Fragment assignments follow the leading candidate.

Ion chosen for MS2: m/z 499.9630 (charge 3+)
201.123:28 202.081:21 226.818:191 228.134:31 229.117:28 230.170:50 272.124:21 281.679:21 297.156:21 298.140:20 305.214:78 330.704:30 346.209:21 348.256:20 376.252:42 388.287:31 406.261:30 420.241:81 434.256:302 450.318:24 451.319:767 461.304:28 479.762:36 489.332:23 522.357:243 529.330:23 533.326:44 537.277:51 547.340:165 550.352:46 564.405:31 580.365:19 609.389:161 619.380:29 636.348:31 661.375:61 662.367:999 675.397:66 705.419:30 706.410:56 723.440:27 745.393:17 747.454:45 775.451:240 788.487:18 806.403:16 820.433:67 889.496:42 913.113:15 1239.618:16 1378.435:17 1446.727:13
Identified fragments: y1 +K[+304.2071] (451.319) | y2 +A (522.357) | y3 +S (609.389) | b1 +[+304.2071]-E (434.256) | b2 +I (547.340) | b3 +D (662.367) | b4 +L (775.451) | b5 +N (889.496) | y4-H2O (705.419) | y4-NH3 (706.410) | b2-H2O (529.330) | a1 (406.261) | a4 (747.454) | int ID-CO (201.123) | int NS (202.081) | int LN (228.134) | int ID (229.117) | tag ion (305.214)
Plausible peptides: {"[+304.2071]-EIDLNSAK[+304.2071]": "toss-up", "[+304.2071]-EIDINSAK[+304.2071]": "toss-up"}
The sequence fits with Ile and with Leu.

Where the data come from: Taxonomy: Bdellovibrio bacteriovorus HD100. Recorded for this sample: strain: HD100 and K-12 MG1655; material: cell pellet; genotype: wild type; medium: Ca/HEPES buffer. Enzymatic digestion was performed using trypsin. Spectrometer: Orbitrap Fusion Lumos.